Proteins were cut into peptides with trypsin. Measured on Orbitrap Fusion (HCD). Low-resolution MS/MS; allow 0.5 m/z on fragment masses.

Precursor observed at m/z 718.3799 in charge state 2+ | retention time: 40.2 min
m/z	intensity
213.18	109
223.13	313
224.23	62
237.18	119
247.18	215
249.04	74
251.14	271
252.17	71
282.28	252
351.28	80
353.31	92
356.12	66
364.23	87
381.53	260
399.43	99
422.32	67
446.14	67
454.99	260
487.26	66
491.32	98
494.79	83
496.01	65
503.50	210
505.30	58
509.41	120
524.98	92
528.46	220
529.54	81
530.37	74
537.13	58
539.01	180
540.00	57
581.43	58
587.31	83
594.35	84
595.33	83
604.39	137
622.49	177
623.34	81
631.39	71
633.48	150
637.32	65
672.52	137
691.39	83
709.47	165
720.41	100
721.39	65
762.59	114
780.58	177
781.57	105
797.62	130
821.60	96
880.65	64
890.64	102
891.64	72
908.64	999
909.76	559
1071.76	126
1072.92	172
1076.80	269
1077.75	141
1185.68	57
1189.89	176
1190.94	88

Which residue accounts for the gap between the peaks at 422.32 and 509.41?
The residue matching the gap of 87.09 is serine (S), residue mass 87.03.

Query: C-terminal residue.
It is glutamate (E).

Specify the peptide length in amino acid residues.
Number of residues: 14.

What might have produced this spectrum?
VHNASLSAQPALVE - 99%

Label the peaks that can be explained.
b2 (237.18), y2 (247.18), b3 (351.28), b4 (422.32), b9++ (454.99), b5-H2O (491.32), b10++ (503.50), b5 (509.41), y5 (528.46), y5 iso1 (529.54), b11++ (539.01), b6-H2O (604.39), b6 (622.49), b6 iso1 (623.34), b7 (709.47), b8-H2O (762.59), b8 (780.58), b8 iso1 (781.57), a9 (880.65), b9-H2O (890.64), b9 (908.64), b9 iso1 (909.76), b11 (1076.80), b11 iso1 (1077.75), b12 (1189.89), b12 iso1 (1190.94)